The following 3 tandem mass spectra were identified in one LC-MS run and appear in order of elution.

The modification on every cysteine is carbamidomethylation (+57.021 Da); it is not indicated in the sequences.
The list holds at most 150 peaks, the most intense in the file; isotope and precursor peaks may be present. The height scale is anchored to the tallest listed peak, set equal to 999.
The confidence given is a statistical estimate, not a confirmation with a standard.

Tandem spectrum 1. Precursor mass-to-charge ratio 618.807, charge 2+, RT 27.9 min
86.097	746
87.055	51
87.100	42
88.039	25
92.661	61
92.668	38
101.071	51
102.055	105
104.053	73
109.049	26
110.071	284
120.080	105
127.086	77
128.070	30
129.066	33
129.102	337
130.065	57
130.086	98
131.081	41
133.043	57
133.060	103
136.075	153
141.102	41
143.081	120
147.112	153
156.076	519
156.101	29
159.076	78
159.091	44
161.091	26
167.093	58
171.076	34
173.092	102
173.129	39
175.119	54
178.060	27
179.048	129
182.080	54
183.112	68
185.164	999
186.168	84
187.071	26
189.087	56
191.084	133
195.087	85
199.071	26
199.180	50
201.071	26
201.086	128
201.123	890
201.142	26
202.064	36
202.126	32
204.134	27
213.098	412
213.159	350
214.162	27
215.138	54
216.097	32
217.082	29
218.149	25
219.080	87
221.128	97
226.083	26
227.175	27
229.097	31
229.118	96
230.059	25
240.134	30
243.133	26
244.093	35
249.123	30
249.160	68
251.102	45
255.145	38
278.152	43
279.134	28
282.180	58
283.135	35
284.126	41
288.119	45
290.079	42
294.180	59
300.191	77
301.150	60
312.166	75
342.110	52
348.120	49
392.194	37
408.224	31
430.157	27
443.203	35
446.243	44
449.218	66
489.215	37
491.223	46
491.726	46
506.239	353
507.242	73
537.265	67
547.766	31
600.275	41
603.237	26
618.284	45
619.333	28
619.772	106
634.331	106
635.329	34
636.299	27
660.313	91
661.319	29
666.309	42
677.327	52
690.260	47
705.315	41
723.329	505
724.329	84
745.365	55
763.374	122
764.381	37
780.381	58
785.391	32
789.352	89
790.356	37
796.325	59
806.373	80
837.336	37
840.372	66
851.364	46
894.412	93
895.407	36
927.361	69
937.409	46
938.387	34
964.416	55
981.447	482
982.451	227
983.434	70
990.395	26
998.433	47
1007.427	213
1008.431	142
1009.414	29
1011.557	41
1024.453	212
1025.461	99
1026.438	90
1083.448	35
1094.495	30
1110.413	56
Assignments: 147.112 y1 | 278.152 y2 | 392.194 y3 | 449.218 y4 | 506.239 y5 | 677.327 y6 | 806.373 y7 | 937.409 y8 | 1024.453 y9 | 213.159 b2 | 300.191 b3 | 129.102 y1-H2O | 130.086 y1-NH3 | 489.215 y5-NH3 | 660.313 y6-NH3 | 789.352 y7-NH3 | 1007.427 y9-NH3 | 282.180 b3-H2O | 185.164 a2 | 348.120 internal-SME | 86.097 Imm-L/I | 87.055 Imm-N | 102.055 Imm-E | 104.053 Imm-M | 87.100 Imm-L/I+i | 186.168 a2+i | 214.162 b2+i | 507.242 y5+i | 661.319 y6-NH3+i | 790.356 y7-NH3+i | 1008.431 y9-NH3+i | 1025.461 y9+i
Possible peptides:
  VISMEK[+43.0058]GGNMK (prob. 0.85)

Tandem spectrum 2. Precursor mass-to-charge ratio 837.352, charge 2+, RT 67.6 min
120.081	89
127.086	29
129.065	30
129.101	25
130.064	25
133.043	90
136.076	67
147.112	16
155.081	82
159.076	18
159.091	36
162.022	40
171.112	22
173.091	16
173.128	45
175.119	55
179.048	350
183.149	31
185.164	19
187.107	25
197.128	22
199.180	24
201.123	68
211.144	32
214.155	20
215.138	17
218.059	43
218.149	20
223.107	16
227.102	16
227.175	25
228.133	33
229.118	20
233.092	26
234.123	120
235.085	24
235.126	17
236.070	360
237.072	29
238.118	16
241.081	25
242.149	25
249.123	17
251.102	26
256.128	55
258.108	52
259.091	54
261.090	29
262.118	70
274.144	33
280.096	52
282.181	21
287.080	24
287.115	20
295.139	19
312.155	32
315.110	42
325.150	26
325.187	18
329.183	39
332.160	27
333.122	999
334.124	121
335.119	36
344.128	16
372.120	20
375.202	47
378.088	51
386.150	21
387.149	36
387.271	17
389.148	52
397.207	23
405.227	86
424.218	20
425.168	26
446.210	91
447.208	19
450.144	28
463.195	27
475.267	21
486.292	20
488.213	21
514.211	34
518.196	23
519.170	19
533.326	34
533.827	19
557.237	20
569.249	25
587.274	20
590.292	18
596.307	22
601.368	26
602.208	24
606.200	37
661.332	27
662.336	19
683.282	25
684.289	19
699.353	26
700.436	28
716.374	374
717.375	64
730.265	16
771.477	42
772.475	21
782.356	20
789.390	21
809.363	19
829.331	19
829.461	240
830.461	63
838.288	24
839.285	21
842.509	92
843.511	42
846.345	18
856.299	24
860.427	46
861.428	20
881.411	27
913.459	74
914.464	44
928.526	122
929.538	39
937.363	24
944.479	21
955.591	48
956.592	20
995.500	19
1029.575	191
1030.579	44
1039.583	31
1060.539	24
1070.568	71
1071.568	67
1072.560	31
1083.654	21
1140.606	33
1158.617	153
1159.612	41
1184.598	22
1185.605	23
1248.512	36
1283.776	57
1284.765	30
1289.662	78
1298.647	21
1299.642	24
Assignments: 179.048 y1 | 236.070 y2 | 333.122 y3 | 446.210 y4 | 229.118 b2 | 389.148 b3 | 606.200 b5 | 856.299 b7 | 218.059 y2-H2O | 315.110 y3-H2O | 201.123 a2 | 378.088 internal-CGC | 133.043 Imm-C(cam) | 136.076 Imm-Y | 237.072 y2+i | 334.124 y3+i
Possible peptides:
  DLCGCYSVSSVLPGC (prob. 0.99)

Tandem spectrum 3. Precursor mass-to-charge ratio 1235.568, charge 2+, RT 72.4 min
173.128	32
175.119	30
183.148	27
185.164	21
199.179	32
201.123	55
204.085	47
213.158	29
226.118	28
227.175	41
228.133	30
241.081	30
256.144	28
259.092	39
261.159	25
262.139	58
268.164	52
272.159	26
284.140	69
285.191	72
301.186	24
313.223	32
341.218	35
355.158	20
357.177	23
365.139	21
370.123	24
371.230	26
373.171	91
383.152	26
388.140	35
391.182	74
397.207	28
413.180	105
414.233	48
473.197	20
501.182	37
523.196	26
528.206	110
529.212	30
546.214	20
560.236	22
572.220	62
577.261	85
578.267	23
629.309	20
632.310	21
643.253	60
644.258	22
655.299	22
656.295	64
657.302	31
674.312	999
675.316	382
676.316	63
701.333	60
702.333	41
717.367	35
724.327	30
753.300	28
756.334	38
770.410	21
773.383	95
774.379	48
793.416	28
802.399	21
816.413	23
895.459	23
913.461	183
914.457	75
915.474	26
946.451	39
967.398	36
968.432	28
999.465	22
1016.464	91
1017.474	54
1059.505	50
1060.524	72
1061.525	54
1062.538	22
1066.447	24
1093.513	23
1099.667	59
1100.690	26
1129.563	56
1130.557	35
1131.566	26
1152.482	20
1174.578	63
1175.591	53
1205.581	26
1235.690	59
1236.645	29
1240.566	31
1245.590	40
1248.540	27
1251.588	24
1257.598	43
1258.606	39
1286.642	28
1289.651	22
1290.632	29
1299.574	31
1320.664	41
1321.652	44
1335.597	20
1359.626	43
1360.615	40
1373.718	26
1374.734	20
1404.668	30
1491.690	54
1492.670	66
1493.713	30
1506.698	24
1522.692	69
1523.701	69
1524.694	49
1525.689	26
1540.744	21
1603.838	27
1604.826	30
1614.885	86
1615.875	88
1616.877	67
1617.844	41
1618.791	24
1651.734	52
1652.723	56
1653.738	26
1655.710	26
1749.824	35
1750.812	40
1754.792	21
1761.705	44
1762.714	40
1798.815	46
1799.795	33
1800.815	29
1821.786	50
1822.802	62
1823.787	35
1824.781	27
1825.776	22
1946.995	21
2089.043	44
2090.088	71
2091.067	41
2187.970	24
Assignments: 262.139 y2 | 391.182 y3 | 577.261 y4 | 674.312 y5 | 773.383 y6 | 1016.464 y8 | 1129.563 y9 | 1257.598 y10 | 629.309 y10^2 | 1404.668 y11 | 1491.690 y12 | 1651.734 y13 | 1798.815 y14 | 285.191 b2 | 414.233 b3 | 1066.447 b8 | 373.171 y3-H2O | 560.236 y4-NH3 | 656.295 y5-H2O | 1240.566 y10-NH3 | 268.164 b2-NH3 | 397.207 b3-NH3 | 655.299 b5-NH3 | 228.133 internal-IN | 241.081 internal-EE-H2O | 256.144 internal-PW-CO | 259.092 internal-EE | 284.140 internal-PW | 357.177 internal-INE | 413.180 internal-PWE | 523.196 internal-CSFQ | 528.206 internal-PWED | 529.212 internal-PWED+i | 578.267 y4+i | 657.302 y5-H2O+i | 675.316 y5+i | 676.316 y5+2i | 774.379 y6+i | 1017.474 y8+i | 1130.557 y9+i | 1131.566 y9+2i | 1258.606 y10+i | 1652.723 y13+i | 1653.738 y13+2i
Possible peptides:
  LK[+43.0058]EEEFCSFQINEVPWEDK (prob. 0.85)

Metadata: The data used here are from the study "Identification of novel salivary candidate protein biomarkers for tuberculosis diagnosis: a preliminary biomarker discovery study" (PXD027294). Source organism: Homo sapiens. Recorded for this sample: material: saliva. enzyme=trypsin. Run on Q Exactive, fragmented with HCD.